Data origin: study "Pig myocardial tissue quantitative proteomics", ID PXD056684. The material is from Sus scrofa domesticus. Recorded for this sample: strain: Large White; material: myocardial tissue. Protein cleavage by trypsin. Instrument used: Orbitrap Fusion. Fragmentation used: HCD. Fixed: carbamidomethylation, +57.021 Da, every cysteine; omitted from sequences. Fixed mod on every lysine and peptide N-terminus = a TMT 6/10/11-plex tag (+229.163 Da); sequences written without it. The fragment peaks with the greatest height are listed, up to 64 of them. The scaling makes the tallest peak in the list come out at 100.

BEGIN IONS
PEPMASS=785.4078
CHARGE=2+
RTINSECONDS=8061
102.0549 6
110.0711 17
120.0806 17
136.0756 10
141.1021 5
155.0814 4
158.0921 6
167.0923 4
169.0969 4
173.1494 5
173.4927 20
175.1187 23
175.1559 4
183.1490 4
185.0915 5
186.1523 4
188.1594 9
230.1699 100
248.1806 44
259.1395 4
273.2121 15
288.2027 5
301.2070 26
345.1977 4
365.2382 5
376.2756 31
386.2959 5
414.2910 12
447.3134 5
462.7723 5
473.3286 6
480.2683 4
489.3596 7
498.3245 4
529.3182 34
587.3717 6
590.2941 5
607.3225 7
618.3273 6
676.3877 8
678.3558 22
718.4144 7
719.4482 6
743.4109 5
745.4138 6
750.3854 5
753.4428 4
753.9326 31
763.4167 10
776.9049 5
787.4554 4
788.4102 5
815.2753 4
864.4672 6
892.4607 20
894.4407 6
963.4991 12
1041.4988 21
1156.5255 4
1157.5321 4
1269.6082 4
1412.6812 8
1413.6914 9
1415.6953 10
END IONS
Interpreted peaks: 175.1187 = y1 +R | 607.3225 = y5 | 678.3558 = y6 +A | 1041.4988 = y9 +FSE | 1156.5255 = y10 +D | 1269.6082 = y11 +L | 301.2070 = b1 +A | 414.2910 = b2 +L | 529.3182 = b3 +D | 676.3877 = b4 +F | 763.4167 = b5 +S | 892.4607 = b6 +E | 963.4991 = b7 +A | 158.0921 = y1-NH3 | 259.1395 = y2-NH3 | 590.2941 = y5-NH3 | 745.4138 = b5-H2O | 273.2121 = a1 | 386.2959 = a2 | 864.4672 = a6 | 102.0549 = E immonium | 120.0806 = F immonium | 230.1699 = intact tag | 1157.5321 = y10 13C
Peptide matches:
  ALDFSEAPSFTR (99%)
Modifications: only the fixed ones; Molecular formula: C68[13C]4H109N16[15N]O22; Error: -1.7 ppm; Explained intensity: 53%; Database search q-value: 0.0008; Neutral mass: 1568.801 Da